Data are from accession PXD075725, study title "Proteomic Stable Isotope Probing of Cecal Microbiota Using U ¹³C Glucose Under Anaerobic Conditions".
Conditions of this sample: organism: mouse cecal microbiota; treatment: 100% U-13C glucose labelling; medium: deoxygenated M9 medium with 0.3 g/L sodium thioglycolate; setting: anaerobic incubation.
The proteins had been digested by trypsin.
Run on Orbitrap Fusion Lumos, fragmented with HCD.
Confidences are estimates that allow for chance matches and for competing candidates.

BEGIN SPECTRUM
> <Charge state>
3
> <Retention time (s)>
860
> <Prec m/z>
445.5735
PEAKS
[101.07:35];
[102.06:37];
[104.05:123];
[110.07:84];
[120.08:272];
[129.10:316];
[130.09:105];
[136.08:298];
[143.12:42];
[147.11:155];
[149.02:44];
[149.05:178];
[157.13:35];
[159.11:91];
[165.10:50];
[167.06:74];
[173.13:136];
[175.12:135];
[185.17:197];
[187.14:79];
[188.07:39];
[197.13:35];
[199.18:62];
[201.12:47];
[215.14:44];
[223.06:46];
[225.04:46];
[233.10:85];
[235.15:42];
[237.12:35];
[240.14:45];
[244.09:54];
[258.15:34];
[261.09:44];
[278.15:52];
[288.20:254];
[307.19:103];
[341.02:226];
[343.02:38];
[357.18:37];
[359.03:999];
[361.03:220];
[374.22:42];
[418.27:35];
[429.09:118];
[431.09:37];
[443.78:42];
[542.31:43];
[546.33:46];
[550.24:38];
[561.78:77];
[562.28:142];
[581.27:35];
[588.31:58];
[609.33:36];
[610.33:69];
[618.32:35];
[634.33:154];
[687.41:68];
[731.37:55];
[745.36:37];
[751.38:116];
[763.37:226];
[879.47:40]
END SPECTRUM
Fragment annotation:
- y1, 175.12
- y2, 288.20
- y5, 588.31
- y6, 751.38
- y7, 879.47
- y9^2+, 561.78
- y10^2+, 618.32
- y10-H2O^2+, 609.33
- a2, 185.17
- imm. E, 102.06
- imm. Y, 136.08
Best match: VINEKYNADIR
Match probability: 99%
Other candidates: none in contention
Chemical formula: C58H95N17O19
Calculated monoisotopic mass: 1333.6990 Da
Share of listed intensity explained: 19%